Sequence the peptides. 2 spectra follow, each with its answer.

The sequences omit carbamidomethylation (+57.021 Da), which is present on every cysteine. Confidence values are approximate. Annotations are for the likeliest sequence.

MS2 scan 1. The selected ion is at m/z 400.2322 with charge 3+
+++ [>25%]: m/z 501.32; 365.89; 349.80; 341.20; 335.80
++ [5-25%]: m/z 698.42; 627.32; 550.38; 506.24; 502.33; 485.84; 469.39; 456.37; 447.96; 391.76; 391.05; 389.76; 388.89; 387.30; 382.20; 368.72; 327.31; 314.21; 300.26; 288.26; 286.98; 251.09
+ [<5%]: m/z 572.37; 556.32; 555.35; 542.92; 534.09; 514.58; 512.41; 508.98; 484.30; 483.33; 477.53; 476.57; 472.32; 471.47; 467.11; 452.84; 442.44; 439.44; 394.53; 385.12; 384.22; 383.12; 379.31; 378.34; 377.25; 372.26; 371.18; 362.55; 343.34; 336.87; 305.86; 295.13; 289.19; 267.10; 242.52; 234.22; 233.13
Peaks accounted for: y2+ +IR = 288.26, y3+ +V = 387.30, y4+ +N = 501.32, y5+ +A = 572.37, b5+ = 627.32, b5++ = 314.21, b6+ +A = 698.42, b6++ = 349.80, b8++ +NV = 456.37, b3-H2O+ = 382.20, b3-H2O+ iso1 = 383.12, y4+ iso1 = 502.33
Sequence: WRGNLANVIR
Certainty: confident
PTMs: none
Mass error: +1.4 ppm
Bonds covered: 4 of 9
Peptide ends: one end was not made by the enzyme

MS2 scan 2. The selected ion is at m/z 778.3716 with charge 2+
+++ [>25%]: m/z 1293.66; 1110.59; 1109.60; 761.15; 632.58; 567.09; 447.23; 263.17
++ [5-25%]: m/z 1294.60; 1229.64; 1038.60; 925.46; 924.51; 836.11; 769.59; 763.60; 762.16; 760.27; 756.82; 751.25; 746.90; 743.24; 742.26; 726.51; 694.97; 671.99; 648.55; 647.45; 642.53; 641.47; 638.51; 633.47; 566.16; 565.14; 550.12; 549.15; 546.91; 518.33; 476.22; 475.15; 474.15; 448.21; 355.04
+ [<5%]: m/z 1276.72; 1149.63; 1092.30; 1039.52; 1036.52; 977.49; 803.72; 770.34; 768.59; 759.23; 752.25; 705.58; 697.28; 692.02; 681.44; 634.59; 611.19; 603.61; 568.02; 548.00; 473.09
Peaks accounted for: y2+ +PF = 263.17, y4+ +PS = 447.23, y5+ +A = 518.33, y7+ +GG = 632.58, y8+ +Q = 760.27, y12+ = 1229.64, y13++ +L = 671.99, b8+ = 924.51, b10+ +GG = 1038.60, b11+ +A = 1109.60, b13+ +PS = 1293.66, b13++ = 647.45, b13-NH3+ = 1276.72, prec-H2O++ = 769.59, y4+ iso1 = 448.21, b8+ iso1 = 925.46, b10+ iso1 = 1039.52, b11+ iso1 = 1110.59, b13+ iso1 = 1294.60
Sequence: NVLGHM[Oxidation]QQGGAPSPF
Certainty: confident
PTMs: oxidation on M6
Mass error: +2.4 ppm
Bonds covered: 7 of 14
Species: Homo sapiens
Peptide ends: one end was not made by the enzyme

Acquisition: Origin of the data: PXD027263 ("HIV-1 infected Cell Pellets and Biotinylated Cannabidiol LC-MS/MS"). Derived from Homo sapiens. The study asks whether cannabidiol (CBD) acts on autophagy in HIV-1 infected myeloid cells. Lysates of HIV-1 infected U1 monocytes and PMA-differentiated U1 macrophages were pulled down with biotinylated CBD or D-biotin control on streptavidin beads, washed at low (TNE50) or high (TNE300) salt, and bound proteins were identified by LC-MS/MS. Cell lysates incubated with biotinylated CBD or D-biotin, streptavidin-Sepharose pull-down, TNE50/TNE300 washes; on-bead reduction, alkylation, trypsin digest, ZipTip; nanoLC C18 60 min gradient, Orbitrap Fusion DDA with CID. Conditions of this sample: strain: U1 (HIV-1 infected promonocytic cell line); material: cell lysate, PMA-differentiated monocyte-derived macrophages; treatment: biotinylated cannabidiol bait; extract: streptavidin pull-down, low salt wash (TNE50 + 0.1% NP40). Enzyme: trypsin. Instrument: Orbitrap Fusion (fragmentation by CID). Fragment m/z values are accurate only to about 0.5.